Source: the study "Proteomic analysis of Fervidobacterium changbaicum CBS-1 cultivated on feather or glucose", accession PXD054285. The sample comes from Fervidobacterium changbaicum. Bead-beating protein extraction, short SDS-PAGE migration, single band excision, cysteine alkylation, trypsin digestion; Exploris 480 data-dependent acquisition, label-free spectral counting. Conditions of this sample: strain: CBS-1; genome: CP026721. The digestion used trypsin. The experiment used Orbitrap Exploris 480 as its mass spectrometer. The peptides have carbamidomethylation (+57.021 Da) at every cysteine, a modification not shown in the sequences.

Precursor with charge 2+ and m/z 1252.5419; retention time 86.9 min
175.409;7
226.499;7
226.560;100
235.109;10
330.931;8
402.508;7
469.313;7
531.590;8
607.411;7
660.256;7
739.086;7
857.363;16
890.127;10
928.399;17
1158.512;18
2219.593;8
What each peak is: 857.363 (y8) | 928.399 (y9) | 1158.512 (y11) | 235.109 (b2)
Rank 1: YAFDYAMDNGVVMVASSGNDYSK (confidence 0.60)
Measured neutral mass: 2503.069 Da